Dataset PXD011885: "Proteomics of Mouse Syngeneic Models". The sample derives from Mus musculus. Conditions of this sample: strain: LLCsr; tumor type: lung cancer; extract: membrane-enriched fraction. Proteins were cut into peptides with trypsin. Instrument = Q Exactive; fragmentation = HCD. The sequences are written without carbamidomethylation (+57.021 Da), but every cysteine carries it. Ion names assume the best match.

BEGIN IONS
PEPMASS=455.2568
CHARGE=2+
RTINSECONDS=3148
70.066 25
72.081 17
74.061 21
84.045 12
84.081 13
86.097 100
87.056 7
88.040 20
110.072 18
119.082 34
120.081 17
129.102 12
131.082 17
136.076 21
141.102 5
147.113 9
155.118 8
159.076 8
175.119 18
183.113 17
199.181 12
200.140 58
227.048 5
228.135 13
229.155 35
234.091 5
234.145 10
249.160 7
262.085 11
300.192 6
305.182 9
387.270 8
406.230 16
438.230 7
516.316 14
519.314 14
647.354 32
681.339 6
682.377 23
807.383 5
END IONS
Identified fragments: 147.113 y1+, 234.145 y2+, 305.182 y3+, 406.230 y4+, 519.314 y5+, 682.377 y6+, 228.135 b2+, 129.102 y1-H2O+, 87.056 a1+, 200.140 a2+, 131.082 int. AS-CO, 159.076 int. AS, 74.061 imm T, 84.081 imm K-NH3, 86.097 imm L/I, 136.076 imm Y
Match: NLYLTASK
Confidence: high
Modified residues: none | Formula: C41H68N10O13 | Calculated mass: 908.4967 Da | Backbone bonds with an ion: 6 of 7 | Stretches of unproven order: N1-L2